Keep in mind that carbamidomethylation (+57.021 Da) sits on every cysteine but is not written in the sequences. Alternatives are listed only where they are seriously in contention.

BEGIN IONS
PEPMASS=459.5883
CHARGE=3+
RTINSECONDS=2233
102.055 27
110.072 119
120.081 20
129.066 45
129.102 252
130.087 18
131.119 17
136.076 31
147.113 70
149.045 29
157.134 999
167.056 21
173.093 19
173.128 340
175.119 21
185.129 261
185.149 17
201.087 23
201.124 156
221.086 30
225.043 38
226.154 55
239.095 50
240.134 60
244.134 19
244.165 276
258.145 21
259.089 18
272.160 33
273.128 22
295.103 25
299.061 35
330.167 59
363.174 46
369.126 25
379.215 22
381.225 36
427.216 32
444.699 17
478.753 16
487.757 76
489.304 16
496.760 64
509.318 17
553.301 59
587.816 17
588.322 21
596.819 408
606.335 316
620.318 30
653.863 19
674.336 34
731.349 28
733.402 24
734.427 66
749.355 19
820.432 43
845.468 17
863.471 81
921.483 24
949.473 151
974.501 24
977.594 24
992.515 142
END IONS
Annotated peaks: 147.113 -> y1 +K | 244.165 -> y2 +P | 381.225 -> y3 +H | 606.335 -> y5 +PQ | 734.427 -> y6 +K | 863.471 -> y7 +E | 992.515 -> y8 +E | 496.760 -> y8++ | 553.301 -> y9++ +I | 596.819 -> y10++ +S | 185.129 -> b2 +AI | 272.160 -> b3 +S | 129.102 -> y1-H2O | 130.087 -> y1-NH3 | 226.154 -> y2-H2O | 845.468 -> y7-H2O | 974.501 -> y8-H2O | 487.757 -> y8-H2O++ | 587.816 -> y10-H2O++ | 157.134 -> a2 | 173.128 -> int IS-CO | 201.124 -> int IS | 240.134 -> int EK-H2O | 258.145 -> int EK | 330.167 -> int SIE | 102.055 -> imm(E) | 110.072 -> imm(H) | 588.322 -> y10-H2O++ 13C
Likeliest peptide: AISIEEKPQHPK (0.99)
Molecular formula: C61H101N17O19
Theoretical neutral mass: 1375.7460 Da
Intensity explained: 79%
Precursor neutral mass: 1375.743 Da
Stretches of unproven order: A1-I2, P8-Q9

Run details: Proteins were cut into peptides with trypsin. Peptides were fragmented with HCD and the spectra were recorded on Orbitrap Exploris 480.